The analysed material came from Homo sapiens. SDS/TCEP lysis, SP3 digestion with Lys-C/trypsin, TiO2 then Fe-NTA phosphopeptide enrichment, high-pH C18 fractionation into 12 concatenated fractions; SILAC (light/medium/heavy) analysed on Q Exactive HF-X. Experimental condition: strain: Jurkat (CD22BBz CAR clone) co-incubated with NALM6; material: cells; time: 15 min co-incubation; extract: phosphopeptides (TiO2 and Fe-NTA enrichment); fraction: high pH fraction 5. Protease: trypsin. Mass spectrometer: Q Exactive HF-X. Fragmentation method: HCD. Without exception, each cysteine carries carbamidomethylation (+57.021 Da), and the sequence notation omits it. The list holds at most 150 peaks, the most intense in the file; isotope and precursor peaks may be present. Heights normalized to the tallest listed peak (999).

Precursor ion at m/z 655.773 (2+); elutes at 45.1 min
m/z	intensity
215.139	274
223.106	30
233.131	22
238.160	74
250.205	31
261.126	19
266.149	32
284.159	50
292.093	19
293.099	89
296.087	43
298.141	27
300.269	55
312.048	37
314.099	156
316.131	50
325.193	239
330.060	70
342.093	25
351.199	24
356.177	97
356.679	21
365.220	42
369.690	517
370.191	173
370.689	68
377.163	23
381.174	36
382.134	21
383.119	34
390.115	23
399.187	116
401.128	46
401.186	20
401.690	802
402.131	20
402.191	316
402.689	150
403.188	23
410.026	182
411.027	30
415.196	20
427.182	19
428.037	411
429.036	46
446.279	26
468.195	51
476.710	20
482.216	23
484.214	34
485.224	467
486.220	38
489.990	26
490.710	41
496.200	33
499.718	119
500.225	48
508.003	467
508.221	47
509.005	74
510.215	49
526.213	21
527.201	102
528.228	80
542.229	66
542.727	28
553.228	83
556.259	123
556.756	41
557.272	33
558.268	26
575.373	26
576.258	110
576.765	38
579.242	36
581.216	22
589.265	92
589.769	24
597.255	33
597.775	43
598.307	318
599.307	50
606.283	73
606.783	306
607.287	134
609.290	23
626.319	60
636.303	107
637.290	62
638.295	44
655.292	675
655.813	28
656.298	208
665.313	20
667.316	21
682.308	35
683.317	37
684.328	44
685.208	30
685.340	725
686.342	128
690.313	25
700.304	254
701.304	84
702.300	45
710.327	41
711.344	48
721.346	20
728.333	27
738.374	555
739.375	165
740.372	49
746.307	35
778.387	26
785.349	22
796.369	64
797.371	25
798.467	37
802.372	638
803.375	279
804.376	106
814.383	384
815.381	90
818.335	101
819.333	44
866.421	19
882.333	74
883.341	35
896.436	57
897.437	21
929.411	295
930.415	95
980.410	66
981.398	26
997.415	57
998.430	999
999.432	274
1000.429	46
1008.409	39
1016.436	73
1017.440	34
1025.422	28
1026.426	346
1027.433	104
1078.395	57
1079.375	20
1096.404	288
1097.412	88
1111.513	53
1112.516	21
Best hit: TLS(+79.97)DESLCSGR(+6.02)
How sure: 99%
PTMs: phosphorylation on S3 and a heavy SILAC label on R11
Calculated mass: 1309.5317 Da
Cleavages seen: 8 of 10
Protein's organism: Homo sapiens
Neutral mass: 1309.531 Da
Stretches of unproven order: T1-L2, G10-R11
Labelled peaks: [(215.14, "b2+"), (238.16, "y2+"), (284.16, "b3-H3PO4+"), (325.19, "y3+"), (382.13, "b3+"), (399.19, "b4-H3PO4+"), (468.20, "y4-NH3+"), (485.22, "y4+"), (499.72, "y9-H3PO4++"), (528.23, "b5-H3PO4+"), (556.26, "y10-H3PO4++"), (556.76, "y10-H3PO4++ isotope"), (598.31, "y5+"), (599.31, "y5+ isotope"), (606.78, "precursor-H3PO4++"), (607.29, "precursor-H3PO4++ isotope"), (685.34, "y6+"), (686.34, "y6+ isotope"), (796.37, "y7-H2O+"), (797.37, "y7-H2O+ isotope"), (814.38, "y7+"), (815.38, "y7+ isotope"), (929.41, "y8+"), (930.42, "y8+ isotope"), (998.43, "y9-H3PO4+"), (999.43, "y9-H3PO4+ isotope"), (1000.43, "y9-H3PO4+ 2nd isotope"), (1078.40, "y9-H2O+"), (1079.38, "y9-NH3+"), (1096.40, "y9+"), (1097.41, "y9+ isotope"), (1111.51, "y10-H3PO4+"), (1112.52, "y10-H3PO4+ isotope")]